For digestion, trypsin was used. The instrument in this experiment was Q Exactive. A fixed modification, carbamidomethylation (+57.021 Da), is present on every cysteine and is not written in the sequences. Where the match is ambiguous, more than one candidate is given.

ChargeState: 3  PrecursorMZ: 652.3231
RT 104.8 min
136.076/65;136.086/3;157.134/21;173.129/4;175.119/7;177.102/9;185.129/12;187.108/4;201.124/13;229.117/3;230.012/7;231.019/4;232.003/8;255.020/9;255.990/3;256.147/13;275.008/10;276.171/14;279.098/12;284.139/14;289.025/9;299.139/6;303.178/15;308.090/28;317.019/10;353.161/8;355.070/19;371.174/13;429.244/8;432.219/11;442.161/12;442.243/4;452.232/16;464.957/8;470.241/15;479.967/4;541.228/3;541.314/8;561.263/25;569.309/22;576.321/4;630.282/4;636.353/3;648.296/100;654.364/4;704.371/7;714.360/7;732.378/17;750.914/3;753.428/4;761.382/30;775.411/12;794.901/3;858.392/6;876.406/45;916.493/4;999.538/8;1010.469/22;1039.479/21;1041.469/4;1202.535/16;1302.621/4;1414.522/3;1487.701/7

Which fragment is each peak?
{"175.119": "y1", "303.178": "y2", "432.219": "y3", "561.263": "y4", "648.296": "y5", "761.382": "y6", "876.406": "y7", "1039.479": "y8", "1202.535": "y9", "1487.701": "y12", "185.129": "b2", "654.364": "b6", "753.428": "b7", "916.493": "b8", "630.282": "y5-H2O", "858.392": "y7-H2O", "636.353": "b6-H2O", "157.134": "a2", "173.129": "LS-CO internal", "187.108": "SV internal", "201.124": "LS internal", "229.117": "DL internal", "256.147": "PW-CO internal", "279.098": "YD internal", "284.139": "PW internal", "353.161": "PWS-H2O internal", "371.174": "PWS internal", "442.161": "YYD internal", "470.241": "PWSV internal", "541.228": "VYYD internal", "569.309": "PWSVV internal", "136.076": "imm Y"}

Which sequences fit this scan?
1. ALPWSVVYYDLSEEQR, probability 99%

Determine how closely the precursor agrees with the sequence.
The expected m/z is 652.3230, making the error +0.1 ppm.